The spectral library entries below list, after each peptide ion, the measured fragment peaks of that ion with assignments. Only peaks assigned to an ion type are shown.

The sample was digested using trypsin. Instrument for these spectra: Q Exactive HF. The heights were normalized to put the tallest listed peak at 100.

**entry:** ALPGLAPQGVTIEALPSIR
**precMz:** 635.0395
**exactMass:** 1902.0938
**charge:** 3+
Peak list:
102.055: 9% [imm(E)]
155.081: 12% [internal PG]
157.133: 34% [a2]
173.090: 6% [internal EA-CO]
175.118: 29% [y1]
183.149: 9% [internal LP-CO]
185.128: 13% [b2]
187.144: 15% [internal TI-CO]
201.086: 7% [internal EA]
211.143: 12% [internal LP]
215.138: 10% [internal TI]
226.118: 16% [internal PQ]
236.647: 14% [y4^2+]
243.133: 10% [internal IE]
268.164: 19% [internal LPG]
283.140: 10% [internal PQG]
311.208: 8% [a4]
314.169: 7% [internal IEA]
339.202: 34% [b4]
358.211: 6% [y3-NH3]
375.234: 6% [y3]
382.208: 12% [internal PQGV]
455.262: 18% [y4-NH3]
472.287: 100% [y4]
483.258: 6% [internal PQGVT]
523.326: 6% [b6]
564.310: 15% [internal PGLAPQ]
585.373: 25% [y5]
656.407: 60% [y6]
785.450: 77% [y7]
898.530: 18% [y8]
999.581: 30% [y9]
1380.774: 9% [y13]
Estimated probability: 99%

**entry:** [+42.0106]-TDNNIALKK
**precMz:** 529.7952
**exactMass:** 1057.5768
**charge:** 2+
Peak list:
116.070: 29% [a1]
129.102: 100% [y1-H2O]
130.086: 53% [y1-NH3]
144.065: 40% [b1]
147.112: 49% [y1]
202.081: 9% [internal DN-CO]
229.091: 10% [internal NN]
230.076: 22% [internal DN]
241.081: 32% [b2-H2O]
242.185: 16% [internal LK]
257.196: 9% [y2-H2O]
275.207: 46% [y2]
299.170: 14% [internal NIA]
342.175: 11% [internal NNI]
388.291: 23% [y3]
400.751: 13% [y7^2+]
413.210: 8% [internal NNIA]
458.262: 14% [y8^2+]
459.328: 46% [y4]
470.153: 11% [b4-NH3]
487.177: 31% [b4]
521.276: 13% [parent-NH3^2+]
572.414: 29% [y5]
600.258: 20% [b5]
686.454: 24% [y6]
800.490: 16% [y7]
898.504: 24% [y8-NH3]
915.522: 35% [y8]
Estimated probability: 99%

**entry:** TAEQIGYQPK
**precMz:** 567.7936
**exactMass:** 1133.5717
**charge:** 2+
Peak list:
101.071: 27% [imm(Q)]
102.055: 12% [imm(E)]
129.102: 15% [y1-H2O]
130.086: 5% [y1-NH3]
136.075: 21% [imm(Y)]
145.096: 100% [a2]
147.112: 15% [y1]
155.081: 4% [b2-H2O]
173.091: 77% [b2]
193.096: 6% [internal GY-CO]
201.086: 11% [internal AE]
214.154: 6% [internal QI-CO]
221.092: 5% [internal GY]
226.154: 10% [y2-H2O]
240.097: 30% [internal EQ-H2O]
242.148: 5% [internal QI]
244.165: 97% [y2]
258.108: 22% [internal EQ]
284.121: 5% [b3-H2O]
292.128: 7% [internal YQ]
302.134: 14% [b3]
329.145: 6% [internal AEQ]
349.149: 10% [internal GYQ]
354.214: 15% [y3-H2O]
355.197: 20% [y3-NH3]
372.223: 13% [y3]
412.180: 3% [b4-H2O]
430.191: 9% [b4]
462.236: 13% [internal QIGY]
535.282: 6% [y4]
592.307: 86% [y5]
705.389: 46% [y6]
816.422: 22% [y7-NH3]
833.448: 16% [y7]
944.483: 4% [y8-H2O]
962.491: 21% [y8]
1033.526: 3% [y9]
Estimated probability: 99%

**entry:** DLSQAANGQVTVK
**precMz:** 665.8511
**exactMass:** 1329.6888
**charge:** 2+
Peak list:
101.071: 12% [imm(Q)]
129.102: 29% [y1-H2O]
130.086: 16% [y1-NH3]
147.112: 35% [y1]
201.123: 100% [a2]
229.117: 43% [b2]
257.124: 8% [internal AAN]
287.135: 14% [internal SQA]
298.140: 8% [b3-H2O]
316.151: 8% [b3]
347.227: 21% [y3]
446.297: 14% [y4]
499.270: 8% [y10-H2O^2+]
515.248: 10% [b5]
631.378: 20% [y6]
728.382: 8% [y7-NH3]
745.419: 30% [y7]
816.457: 43% [y8]
887.492: 53% [y9]
998.515: 11% [y10-NH3]
1102.568: 10% [y11]
Estimated probability: 99%